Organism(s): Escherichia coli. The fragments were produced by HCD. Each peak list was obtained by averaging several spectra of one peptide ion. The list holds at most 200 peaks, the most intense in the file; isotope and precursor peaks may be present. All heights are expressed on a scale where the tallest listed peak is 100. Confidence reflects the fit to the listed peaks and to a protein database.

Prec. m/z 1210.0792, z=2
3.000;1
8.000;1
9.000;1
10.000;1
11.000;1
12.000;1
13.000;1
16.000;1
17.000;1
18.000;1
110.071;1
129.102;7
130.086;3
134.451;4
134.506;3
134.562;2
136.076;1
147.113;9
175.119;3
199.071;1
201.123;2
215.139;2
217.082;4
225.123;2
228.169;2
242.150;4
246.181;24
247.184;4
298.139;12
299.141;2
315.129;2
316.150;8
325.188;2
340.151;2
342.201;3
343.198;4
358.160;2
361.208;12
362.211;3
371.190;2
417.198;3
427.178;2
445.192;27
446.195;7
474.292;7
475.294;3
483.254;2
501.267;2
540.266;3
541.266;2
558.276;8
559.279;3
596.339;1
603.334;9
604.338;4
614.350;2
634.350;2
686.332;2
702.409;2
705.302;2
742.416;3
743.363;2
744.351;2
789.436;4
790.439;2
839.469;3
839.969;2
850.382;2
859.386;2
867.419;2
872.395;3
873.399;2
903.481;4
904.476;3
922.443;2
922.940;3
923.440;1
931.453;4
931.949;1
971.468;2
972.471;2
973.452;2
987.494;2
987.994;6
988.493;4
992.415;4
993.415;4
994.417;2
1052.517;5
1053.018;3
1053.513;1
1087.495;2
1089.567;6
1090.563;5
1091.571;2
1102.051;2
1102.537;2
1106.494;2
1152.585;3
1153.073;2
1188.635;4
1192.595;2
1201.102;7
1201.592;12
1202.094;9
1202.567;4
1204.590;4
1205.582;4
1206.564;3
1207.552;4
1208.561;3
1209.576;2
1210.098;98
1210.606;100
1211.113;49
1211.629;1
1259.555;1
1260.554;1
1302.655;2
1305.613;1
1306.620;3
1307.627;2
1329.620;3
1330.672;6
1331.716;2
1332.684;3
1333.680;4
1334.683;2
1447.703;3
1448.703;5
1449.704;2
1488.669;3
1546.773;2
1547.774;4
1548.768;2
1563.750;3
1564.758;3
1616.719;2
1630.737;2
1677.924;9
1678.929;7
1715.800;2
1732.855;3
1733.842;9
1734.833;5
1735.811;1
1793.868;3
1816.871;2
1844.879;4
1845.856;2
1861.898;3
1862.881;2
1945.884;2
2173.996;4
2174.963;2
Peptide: DTVEIQGEVDKDWN(+0.98)SVEIDVK
Est. probability: 99%
Elemental formula: C104H163N25O41
Theoretical neutral mass: 2418.1438 Da
Matched intensity: 79%
Bonds covered: 19 of 20
Protein: Protein YgiW (ygiW, P0ADU5)
Species: Escherichia coli
Fragment matches:
y1-H2O 129.102
y1-NH3 130.086
y1 147.113
b2-H2O 199.071
internal-TV 201.123
b2 217.082
y2-H2O 228.169
internal-IQ 242.150
y2 246.181
y2 13C 247.184
b3-H2O 298.139
b3-H2O 13C 299.141
internal-QGE 315.129
b3 316.150
internal-EID-H2O 340.151
internal-VEI 342.201
y3-H2O 343.198
internal-EID 358.160
y3 361.208
y3 13C 362.211
internal-EIQ 371.190
a4 417.198
b4-H2O 427.178
b4 445.192
b4 13C 446.195
y4 474.292
y4 13C 475.294
b5-H2O 540.266
b5-H2O 13C 541.266
b5 558.276
b5 13C 559.279
y5 603.334
y5 13C 604.338
b6 686.332
y6 702.409
b7 743.363
y7 789.436
y7 13C 790.439
b15-H2O 2+ 850.382
b15 2+ 859.386
y15 2+ 867.419
b8 872.395
b8 13C 873.399
y16-H2O 2+ 922.443
y16-NH3 2+ 922.940
y16-NH3 2+ 13C 923.440
y16 2+ 931.453
y16 2+ 13C 931.949
b9 971.468
b9 13C 972.471
b17 2+ 973.452
y17 2+ 987.994
y17 2+ 13C 988.493
y18 2+ 1052.517
y18 2+ 13C 1053.018
y18 2+ 13C2 1053.513
b19 2+ 1087.495
y19 2+ 1102.051
y19 2+ 13C 1102.537
y20 2+ 1152.585
y20 2+ 13C 1153.073
precursor-H2O 2+ 1201.102
precursor-NH3 2+ 1201.592
precursor-NH3 2+ 13C 1202.094
y10 1205.582
precursor 2+ 1210.098
precursor 2+ 13C 1210.606
precursor 2+ 13C2 1211.113
precursor 2+ 13C3 1211.629
b12 1329.620
y11 1333.680
y11 13C 1334.683
y12 1448.703
y12 13C 1449.704
y13 1547.774
y13 13C 1548.768
b14 1630.737
y15-H2O 1715.800
y15 1733.842
y15 13C 1734.833
y15 13C2 1735.811
b16 1816.871
y16-NH3 1844.879
y16-NH3 13C 1845.856
y16 1861.898
y16 13C 1862.881
b17 1945.884
b19 2173.996